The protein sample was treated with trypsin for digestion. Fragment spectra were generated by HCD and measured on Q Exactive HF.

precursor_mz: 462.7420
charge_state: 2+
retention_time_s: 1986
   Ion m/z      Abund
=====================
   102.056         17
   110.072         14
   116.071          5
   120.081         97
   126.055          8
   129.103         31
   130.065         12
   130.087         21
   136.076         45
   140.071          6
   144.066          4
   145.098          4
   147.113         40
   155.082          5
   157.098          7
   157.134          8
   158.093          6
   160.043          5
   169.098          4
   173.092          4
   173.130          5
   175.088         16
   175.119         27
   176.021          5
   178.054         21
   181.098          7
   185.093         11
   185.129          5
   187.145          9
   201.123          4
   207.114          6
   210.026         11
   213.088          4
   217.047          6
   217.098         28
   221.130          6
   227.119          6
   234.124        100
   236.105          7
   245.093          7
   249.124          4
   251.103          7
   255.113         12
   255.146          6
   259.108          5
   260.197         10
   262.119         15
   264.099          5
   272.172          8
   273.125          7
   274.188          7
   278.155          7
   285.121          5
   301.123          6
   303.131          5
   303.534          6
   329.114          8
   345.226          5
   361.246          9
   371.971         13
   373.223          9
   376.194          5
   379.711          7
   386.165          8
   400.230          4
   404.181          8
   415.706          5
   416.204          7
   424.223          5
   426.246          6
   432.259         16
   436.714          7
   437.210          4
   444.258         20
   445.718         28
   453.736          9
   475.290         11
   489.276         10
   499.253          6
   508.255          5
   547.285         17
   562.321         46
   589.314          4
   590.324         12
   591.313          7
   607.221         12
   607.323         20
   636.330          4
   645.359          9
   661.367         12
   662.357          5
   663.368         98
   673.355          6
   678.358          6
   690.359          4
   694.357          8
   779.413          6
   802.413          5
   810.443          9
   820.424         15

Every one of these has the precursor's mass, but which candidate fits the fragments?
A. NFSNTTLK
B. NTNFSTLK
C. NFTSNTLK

C

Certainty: probable, 90%
Annotation:
| m/z | ion |
|---|---|
| 147.113 | y1 |
| 260.197 | y2 |
| 361.246 | y3 |
| 475.290 | y4 |
| 562.321 | y5 |
| 663.368 | y6 |
| 810.443 | y7 |
| 262.119 | b2 |
| 129.103 | y1-18 |
| 130.087 | y1-17 |
| 645.359 | y6-18 |
| 245.093 | b2-17 |
| 234.124 | a2 |
| 453.736 | parent-18^2 |
| 285.121 | int. TSN-18 |
| 303.131 | int. TSN |
| 404.181 | int. TSNT |
| 120.081 | immonium F |